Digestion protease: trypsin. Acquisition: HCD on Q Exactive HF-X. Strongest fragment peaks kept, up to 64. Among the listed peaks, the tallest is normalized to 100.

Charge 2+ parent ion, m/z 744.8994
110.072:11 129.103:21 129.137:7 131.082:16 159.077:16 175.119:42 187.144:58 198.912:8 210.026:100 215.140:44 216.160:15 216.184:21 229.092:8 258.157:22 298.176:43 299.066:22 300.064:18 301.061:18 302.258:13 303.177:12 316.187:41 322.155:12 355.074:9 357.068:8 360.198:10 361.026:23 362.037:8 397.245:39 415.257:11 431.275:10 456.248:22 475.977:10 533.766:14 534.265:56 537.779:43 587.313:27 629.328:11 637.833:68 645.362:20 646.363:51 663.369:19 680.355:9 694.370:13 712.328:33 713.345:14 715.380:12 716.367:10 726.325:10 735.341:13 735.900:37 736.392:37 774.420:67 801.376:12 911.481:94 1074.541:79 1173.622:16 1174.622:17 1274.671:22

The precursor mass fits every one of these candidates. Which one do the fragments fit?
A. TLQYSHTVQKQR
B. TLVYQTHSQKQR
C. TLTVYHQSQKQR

Best fit: C

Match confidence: 0.99
Ions assigned:
- immonium H, 110.072
- y1, 175.119
- a2, 187.144
- b2, 215.140
- b3-H2O, 298.176
- y2, 303.177
- b3, 316.187
- b4-H2O, 397.245
- b4, 415.257
- y3, 431.275
- y7++, 456.248
- y8++, 537.779
- y9++, 587.313
- y5-NH3, 629.328
- y10++, 637.833
- y5, 646.363
- y11++, 694.370
- b6, 715.380
- parent-H2O++, 735.900
- parent-NH3++, 736.392
- y6, 774.420
- y7, 911.481
- y8, 1074.541
- y9, 1173.622
- y9 M+1, 1174.622
- y10, 1274.671